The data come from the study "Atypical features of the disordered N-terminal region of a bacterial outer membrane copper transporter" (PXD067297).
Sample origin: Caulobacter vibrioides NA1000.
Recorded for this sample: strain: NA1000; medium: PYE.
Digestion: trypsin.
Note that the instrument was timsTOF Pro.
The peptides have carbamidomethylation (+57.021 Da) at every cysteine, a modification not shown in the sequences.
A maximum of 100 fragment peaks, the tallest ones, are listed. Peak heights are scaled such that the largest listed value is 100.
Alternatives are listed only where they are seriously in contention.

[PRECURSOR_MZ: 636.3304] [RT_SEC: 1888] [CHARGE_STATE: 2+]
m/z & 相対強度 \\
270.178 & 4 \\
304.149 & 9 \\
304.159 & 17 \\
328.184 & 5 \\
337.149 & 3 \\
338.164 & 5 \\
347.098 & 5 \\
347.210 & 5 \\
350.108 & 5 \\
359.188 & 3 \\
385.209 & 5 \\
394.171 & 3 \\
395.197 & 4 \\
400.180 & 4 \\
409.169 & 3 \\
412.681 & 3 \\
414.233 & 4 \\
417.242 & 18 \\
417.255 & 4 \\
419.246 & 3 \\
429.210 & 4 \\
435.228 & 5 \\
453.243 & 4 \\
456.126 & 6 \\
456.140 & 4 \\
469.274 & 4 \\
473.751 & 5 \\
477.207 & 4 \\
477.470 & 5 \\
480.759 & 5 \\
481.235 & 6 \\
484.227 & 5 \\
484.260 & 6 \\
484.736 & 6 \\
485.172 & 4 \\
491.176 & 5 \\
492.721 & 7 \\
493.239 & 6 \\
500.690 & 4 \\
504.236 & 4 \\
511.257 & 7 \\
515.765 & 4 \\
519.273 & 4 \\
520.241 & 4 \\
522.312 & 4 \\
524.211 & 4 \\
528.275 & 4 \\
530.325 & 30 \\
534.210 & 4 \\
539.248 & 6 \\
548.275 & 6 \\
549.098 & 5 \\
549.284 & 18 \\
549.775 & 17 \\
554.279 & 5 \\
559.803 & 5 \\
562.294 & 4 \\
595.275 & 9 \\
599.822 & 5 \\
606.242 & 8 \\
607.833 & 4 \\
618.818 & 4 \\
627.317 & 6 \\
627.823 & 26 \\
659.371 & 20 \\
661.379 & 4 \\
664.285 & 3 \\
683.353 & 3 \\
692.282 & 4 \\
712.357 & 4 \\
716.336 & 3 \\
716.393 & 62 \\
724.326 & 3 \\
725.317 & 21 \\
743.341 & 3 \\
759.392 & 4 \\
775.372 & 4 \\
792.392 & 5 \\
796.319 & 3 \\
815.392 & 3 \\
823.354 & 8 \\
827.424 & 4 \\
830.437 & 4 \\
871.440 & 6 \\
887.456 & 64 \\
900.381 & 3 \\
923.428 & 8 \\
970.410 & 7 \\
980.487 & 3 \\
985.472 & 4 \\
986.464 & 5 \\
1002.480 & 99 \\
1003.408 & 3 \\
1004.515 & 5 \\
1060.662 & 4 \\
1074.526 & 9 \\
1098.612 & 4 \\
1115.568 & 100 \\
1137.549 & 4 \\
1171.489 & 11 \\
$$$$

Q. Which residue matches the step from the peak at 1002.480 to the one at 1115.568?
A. The residue matching the gap of 113.088 is leucine or isoleucine (L/I), residue mass 113.084.

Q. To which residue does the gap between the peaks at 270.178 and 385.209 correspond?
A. The step is 115.031; aspartate (D) has residue mass 115.027 and matches it.

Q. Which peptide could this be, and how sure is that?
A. GVLDGNGELIRE, 99%

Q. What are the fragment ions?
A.
b3 270.178
y2 304.159
VLD internal 328.184
b4 385.209
LDGN internal 400.180
y3 417.242
y8-H2O²⁺ 435.228
y9-NH3²⁺ 493.239
y4 530.325
b6-NH3 539.248
y10-H2O²⁺ 549.284
y10-NH3²⁺ 549.775
b7-H2O 595.275
y11²⁺ 607.833
p-H2O²⁺ 627.317
p-NH3²⁺ 627.823
y5 659.371
y6 716.393
b8-H2O 724.326
b8-NH3 725.317
y7 830.437
y8 887.456
y9-NH3 985.472
y9 1002.480
y10 1115.568

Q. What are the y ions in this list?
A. y2, y3, y4, y5, y6, y7, y8, y9, y10 and y11.

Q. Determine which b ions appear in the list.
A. b3 and b4.

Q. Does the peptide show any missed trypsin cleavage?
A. 1, located after R11.